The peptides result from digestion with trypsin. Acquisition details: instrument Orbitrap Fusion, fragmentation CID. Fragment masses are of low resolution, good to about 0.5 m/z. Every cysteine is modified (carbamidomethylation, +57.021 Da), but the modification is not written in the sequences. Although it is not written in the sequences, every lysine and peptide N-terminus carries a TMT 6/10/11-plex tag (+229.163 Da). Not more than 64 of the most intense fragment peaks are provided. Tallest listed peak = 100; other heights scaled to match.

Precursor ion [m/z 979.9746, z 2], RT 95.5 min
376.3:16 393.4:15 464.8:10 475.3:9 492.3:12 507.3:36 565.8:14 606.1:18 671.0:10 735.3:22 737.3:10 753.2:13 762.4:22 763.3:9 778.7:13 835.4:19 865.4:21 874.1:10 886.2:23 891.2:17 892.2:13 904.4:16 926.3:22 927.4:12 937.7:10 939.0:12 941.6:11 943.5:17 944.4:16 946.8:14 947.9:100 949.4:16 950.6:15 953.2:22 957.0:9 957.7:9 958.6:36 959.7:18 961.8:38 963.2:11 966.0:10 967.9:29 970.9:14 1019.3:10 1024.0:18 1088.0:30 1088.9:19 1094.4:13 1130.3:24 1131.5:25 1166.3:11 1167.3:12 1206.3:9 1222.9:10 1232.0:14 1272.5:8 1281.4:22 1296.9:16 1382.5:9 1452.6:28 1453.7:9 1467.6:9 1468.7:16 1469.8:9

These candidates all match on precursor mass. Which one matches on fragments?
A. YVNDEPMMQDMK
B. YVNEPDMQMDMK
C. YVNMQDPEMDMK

It is C, YVNMQDPEMDMK.

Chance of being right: 99%
Assigned peaks: 376.3 y1 | 507.3 y2 | 753.2 y4 | 1094.4 y7 | 1467.6 y10 | 492.3 b2 | 737.3 b4 | 865.4 b5 | 1452.6 b10 | 735.3 y4-H2O | 970.9 precursor-H2O²⁺ | 1453.7 b10 isotope